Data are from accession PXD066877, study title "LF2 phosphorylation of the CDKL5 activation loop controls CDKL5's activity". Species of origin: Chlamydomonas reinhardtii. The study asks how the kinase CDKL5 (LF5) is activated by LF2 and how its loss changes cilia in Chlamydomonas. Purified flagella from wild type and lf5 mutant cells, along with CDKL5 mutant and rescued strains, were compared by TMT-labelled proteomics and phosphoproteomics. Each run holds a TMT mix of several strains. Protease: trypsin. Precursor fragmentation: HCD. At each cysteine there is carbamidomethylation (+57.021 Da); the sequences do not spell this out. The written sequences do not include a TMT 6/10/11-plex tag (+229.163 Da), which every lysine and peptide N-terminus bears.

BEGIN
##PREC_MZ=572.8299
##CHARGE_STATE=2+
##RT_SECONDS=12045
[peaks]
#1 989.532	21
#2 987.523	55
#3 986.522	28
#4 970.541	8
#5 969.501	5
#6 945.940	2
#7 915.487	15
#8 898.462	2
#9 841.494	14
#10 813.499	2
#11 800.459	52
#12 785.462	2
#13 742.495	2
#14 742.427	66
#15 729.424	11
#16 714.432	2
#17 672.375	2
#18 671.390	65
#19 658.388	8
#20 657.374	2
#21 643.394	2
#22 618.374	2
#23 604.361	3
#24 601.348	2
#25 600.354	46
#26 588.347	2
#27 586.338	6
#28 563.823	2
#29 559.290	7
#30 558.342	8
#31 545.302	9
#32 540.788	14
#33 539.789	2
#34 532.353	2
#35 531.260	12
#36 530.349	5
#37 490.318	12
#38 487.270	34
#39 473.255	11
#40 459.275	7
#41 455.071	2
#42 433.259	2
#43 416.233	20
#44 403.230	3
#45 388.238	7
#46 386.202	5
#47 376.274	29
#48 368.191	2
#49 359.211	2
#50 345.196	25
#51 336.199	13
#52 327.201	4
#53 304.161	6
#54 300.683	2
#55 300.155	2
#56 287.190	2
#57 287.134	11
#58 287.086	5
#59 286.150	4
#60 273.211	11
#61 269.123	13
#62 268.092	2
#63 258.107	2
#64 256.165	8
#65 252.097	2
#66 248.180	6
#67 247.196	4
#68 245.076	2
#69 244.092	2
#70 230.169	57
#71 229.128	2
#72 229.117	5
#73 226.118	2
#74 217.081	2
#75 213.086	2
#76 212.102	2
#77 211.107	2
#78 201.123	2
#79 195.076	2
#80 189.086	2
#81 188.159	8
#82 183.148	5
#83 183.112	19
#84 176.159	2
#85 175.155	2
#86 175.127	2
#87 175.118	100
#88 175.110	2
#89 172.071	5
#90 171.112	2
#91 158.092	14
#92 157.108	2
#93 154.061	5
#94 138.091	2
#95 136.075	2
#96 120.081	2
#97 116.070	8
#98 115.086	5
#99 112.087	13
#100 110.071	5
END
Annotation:
175.118 → y1
304.161 → y2
403.230 → y3
545.302 → y5
658.388 → y6
729.424 → y7
800.459 → y8
345.196 → b1
416.233 → b2
487.270 → b3
600.354 → b4
671.390 → b5
742.427 → b6
841.494 → b7
970.541 → b8
157.108 → y1-18
158.092 → y1-17
286.150 → y2-18
287.134 → y2-17
386.202 → y3-17
388.238 → a2
459.275 → a3
643.394 → a5
714.432 → a6
813.499 → a7
563.823 → precursor-18^2+
171.112 → internal AV
201.123 → internal VE-28
211.107 → internal VE-18
229.117 → internal VE
256.165 → internal AAL
300.155 → internal AVE
327.201 → internal AALA
112.087 → imm R-17
230.169 → tag ion
Sequence: DAALAAVER
Confidence: confident
Modifications: only the fixed ones | Formula: C46[13C]4H86N13[15N]O16 | Theoretical neutral mass: 1143.6451 Da | Precursor mass error: +0.1 ppm | Bond coverage: 8 of 8 | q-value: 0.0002 | Protein match: Dihydroxyacetone kinase (CHLRE_13g607450v5, A0A2K3D1K8) | Organism: Chlamydomonas reinhardtii | Observed mass: 1143.645 Da | Order taken from the database: none